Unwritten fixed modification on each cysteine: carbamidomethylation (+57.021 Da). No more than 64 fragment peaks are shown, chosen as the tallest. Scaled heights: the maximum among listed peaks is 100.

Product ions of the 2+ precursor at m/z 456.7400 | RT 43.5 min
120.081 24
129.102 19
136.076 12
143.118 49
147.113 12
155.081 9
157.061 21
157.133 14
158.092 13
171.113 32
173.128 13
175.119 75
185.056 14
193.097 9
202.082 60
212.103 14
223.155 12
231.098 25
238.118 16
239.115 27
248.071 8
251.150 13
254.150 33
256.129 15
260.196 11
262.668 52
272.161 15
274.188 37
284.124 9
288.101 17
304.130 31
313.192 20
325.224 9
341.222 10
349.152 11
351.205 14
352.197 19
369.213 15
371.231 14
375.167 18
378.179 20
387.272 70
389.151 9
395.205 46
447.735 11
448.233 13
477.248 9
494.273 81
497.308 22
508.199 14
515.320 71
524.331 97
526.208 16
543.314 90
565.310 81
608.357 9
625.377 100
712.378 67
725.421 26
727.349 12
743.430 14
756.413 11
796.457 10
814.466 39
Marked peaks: {"157.061": "b2", "158.092": "y1-17", "175.119": "y1", "262.668": "y4(2+)", "274.188": "y2", "288.101": "b3", "313.192": "y5(2+)", "352.197": "internal THI", "387.272": "y3", "389.151": "b4", "447.735": "precursor-18(2+)", "508.199": "b5-18", "524.331": "y4", "526.208": "b5", "608.357": "y5-17", "625.377": "y5", "756.413": "y6"}
Peptide call: (+27.99)-AGMTHIVR, 90%
Modified residues: formylation on the N-terminus
Formula: C38H65N13O11S
Calculated mass: 911.4647 Da
Mass error: +0.8 ppm
Intensity explained: 33%
Bonds covered: 6 of 7
From protein: Large ribosomal subunit protein uL3 (Rpl3, P27659)
Position in protein: 51-58
Measured neutral mass: 911.465 Da
Residues whose order the peaks leave open: A1-G2

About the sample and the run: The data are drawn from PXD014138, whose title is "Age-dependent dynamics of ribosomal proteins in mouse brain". The analysed material came from Mus musculus. Conditions of this sample: strain: CD-1 IGS. Digestion enzyme: trypsin. Recorded on Orbitrap Fusion.